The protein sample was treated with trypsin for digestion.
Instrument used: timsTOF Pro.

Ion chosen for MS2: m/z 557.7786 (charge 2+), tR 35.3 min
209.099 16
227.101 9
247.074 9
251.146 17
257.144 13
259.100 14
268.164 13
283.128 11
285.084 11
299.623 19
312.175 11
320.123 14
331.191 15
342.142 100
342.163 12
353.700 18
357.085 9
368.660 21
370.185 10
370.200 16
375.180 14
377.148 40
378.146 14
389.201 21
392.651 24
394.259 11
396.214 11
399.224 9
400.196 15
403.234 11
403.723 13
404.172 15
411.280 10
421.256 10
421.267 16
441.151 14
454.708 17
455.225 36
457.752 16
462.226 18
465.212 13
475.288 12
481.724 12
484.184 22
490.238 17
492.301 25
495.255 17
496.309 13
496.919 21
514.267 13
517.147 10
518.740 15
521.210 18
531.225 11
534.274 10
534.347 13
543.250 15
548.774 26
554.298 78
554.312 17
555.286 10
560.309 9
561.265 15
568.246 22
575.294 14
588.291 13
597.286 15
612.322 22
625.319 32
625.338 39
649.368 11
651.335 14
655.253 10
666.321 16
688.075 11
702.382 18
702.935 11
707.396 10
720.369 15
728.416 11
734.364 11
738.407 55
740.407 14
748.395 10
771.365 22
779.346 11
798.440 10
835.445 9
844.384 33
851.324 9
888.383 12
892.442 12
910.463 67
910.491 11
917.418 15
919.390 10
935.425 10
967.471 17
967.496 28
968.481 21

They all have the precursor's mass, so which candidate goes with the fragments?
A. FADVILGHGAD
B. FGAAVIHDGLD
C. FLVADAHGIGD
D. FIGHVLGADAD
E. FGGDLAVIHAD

(E)
A count of matched b and y ions gives 2 for A, 2 for B, 1 for C, 3 for D and 11 for E.

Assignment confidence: almost certain, 99%
Fragment assignments: 342.142 = y3; 455.225 = y4; 554.298 = y5; 625.338 = y6; 738.407 = y7; 910.463 = y9; 967.496 = y10; 377.148 = b4; 490.238 = b5; 561.265 = b6; 910.491 = b9; 835.445 = y8-H2O; 892.442 = y9-H2O; 543.250 = b6-H2O; 548.774 = parent-H2O(2+); 399.224 = int(DLAV); 421.256 = int(AVIH)